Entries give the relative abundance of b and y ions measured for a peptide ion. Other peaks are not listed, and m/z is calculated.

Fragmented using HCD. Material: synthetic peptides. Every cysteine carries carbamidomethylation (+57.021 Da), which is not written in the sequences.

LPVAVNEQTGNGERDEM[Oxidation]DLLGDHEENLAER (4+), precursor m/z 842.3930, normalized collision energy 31
175.119;556 [y_1],211.144;861 [b_2],310.213;458 [b_3],375.199;86 [y_3],381.250;442 [b_4],480.318;59 [b_5],488.283;32 [y_4],499.239;603 [y_8++],504.243;11 [y_13+++],585.263;216 [y_10++],
594.361;84 [b_6],602.326;122 [y_5],641.805;232 [y_11++],698.347;206 [y_12++],723.404;78 [b_7],731.368;247 [y_6],733.373;8 [b_14++],748.666;32 [y_19+++],786.680;68 [y_20+++],790.887;14 [b_15++],
829.378;64 [y_14++],851.462;13 [b_8],855.408;35 [b_16++],860.411;276 [y_7],882.056;198 [y_23+++],922.415;57 [b_25+++],925.070;65 [y_24+++],928.926;41 [b_17++],951.413;58 [y_16++],960.430;30 [b_26+++],
963.085;1000 [y_25+++],986.439;75 [b_18++],996.107;547 [y_26+++],997.470;304 [y_8],998.124;55 [b_27+++],1019.786;694 [y_27+++],1042.981;84 [b_19++],1052.809;519 [y_28+++],1085.160;129 [y_29+++],1099.523;72 [b_20++],
1112.497;54 [y_9],1122.495;79 [y_19++],1169.518;396 [y_10],1179.517;11 [y_20++],1208.027;44 [y_21++],1258.551;180 [y_22++],1282.602;142 [y_11],1322.581;39 [y_23++],1383.120;50 [b_25++],1387.102;39 [y_24++],
1444.123;9 [y_25++],1510.713;6 [y_13]

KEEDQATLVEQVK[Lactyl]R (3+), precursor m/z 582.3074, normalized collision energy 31
175.119;666 [y_1],194.097;26 [b_3++],258.145;101 [b_2],315.640;11 [b_5++],351.159;73 [b_6++],375.235;369 [y_2],387.187;37 [b_3],401.682;66 [b_7++],415.740;14 [y_6++],472.282;48 [y_7++],
474.303;235 [y_3],502.214;125 [b_4],507.759;52 [b_9++],602.362;440 [y_4],701.310;303 [b_6],731.405;1000 [y_5],802.358;331 [b_7],830.473;764 [y_6],915.442;592 [b_8],943.557;40 [y_7],
1014.510;84 [b_9],1044.605;130 [y_8],1143.553;44 [b_10]

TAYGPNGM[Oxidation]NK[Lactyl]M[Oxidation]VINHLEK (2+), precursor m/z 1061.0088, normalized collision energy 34
173.092;671 [b_2],389.239;782 [y_3],526.298;1000 [y_4],640.341;967 [y_5]

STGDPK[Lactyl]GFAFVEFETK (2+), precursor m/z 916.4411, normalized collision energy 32
147.113;296 [y_1],189.087;543 [b_2],246.108;93 [b_3],248.160;459 [y_2],361.135;426 [b_4],377.203;136 [y_3],467.219;27 [b_9++],524.271;365 [y_4],540.753;30 [b_10++],559.282;29 [y_9++],
587.793;10 [y_10++],653.314;432 [y_5],658.304;198 [b_6],687.851;26 [y_11++],715.326;41 [b_7],728.343;87 [b_13++],736.377;1000 [y_12++],752.383;7 [y_6],822.401;59 [y_14++],843.388;80 [b_15++],
862.394;50 [b_8],872.925;11 [y_15++],899.451;467 [y_7],933.431;130 [b_9],970.488;213 [y_8],1117.556;122 [y_9],1174.578;697 [y_10],1179.568;44 [b_11],1308.611;22 [b_12],1374.694;56 [y_11],
1471.747;137 [y_12]

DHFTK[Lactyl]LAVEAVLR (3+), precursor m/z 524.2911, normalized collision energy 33
175.119;233 [y_1],194.139;11 [y_3++],253.093;149 [b_2],288.203;132 [y_2],343.713;17 [y_6++],351.166;137 [b_5++],387.271;162 [y_3],400.162;188 [b_3],407.708;64 [b_6++],443.227;61 [b_7++],
458.309;600 [y_4],501.209;126 [b_4],587.351;1000 [y_5],686.420;674 [y_6],701.325;571 [b_5],757.457;370 [y_7],814.409;411 [b_6],870.541;62 [y_8],885.446;311 [b_7],984.515;31 [b_8],
1113.557;9 [b_9],1184.595;6 [b_10]

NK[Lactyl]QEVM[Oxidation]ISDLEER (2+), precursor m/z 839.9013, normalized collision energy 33
175.119;1000 [y_1],304.162;926 [y_2],315.166;48 [b_2],433.204;646 [y_3],546.288;756 [y_4],661.315;55 [y_5],671.336;89 [b_5],1375.641;440 [b_11]